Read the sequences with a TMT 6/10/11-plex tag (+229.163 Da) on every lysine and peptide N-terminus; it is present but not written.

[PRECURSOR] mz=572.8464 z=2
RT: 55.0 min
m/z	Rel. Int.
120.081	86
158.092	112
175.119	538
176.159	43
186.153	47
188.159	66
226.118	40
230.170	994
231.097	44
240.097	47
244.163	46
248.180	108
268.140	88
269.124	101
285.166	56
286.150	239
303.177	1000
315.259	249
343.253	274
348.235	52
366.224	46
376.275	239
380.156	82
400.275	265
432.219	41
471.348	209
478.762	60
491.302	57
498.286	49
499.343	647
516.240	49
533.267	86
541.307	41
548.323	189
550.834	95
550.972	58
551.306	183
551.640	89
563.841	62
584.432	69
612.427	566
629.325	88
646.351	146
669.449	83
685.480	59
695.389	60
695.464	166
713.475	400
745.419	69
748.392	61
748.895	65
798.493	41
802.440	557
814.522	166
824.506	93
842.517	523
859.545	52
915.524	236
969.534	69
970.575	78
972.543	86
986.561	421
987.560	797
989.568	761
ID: LGVLTEQR (99%)
Monoisotopic mass: 1143.6815 Da | Mass error: -2.8 ppm | Explained intensity: 63% | Bonds covered: 7 of 7 | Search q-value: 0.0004 | Residues the ladder does not order: none
Assigned peaks:
y2	303.177
tag ion	230.170
b3	499.343
b4	612.427
y7	802.440
y1	175.119
b6	842.517
b5	713.475
b1	343.253
b2	400.275
a1	315.259
y2-17	286.150
a3	471.348
a6	814.522
b5-18	695.464
y5	646.351
y1-17	158.092
b6-18	824.506
y5-17	629.325
y4	533.267
b7	970.575
y6	745.419
a4	584.432
precursor-18^2	563.841
a5	685.480
y2-18	285.166
y4-17	516.240
int TE	231.097
y3	432.219

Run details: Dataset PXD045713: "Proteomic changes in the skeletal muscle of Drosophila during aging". The specimen is from Drosophila melanogaster. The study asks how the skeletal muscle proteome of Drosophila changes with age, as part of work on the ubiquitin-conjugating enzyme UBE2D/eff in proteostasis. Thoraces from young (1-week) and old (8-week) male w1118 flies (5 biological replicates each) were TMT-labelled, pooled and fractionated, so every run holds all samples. The sample: run type: fraction series; strain: w1118; material: thorax (skeletal muscle), male; mixed conditions: age 1 week and 8 weeks; fraction: 2. Proteolysis: trypsin. Instrument = Orbitrap Fusion; fragmentation = HCD.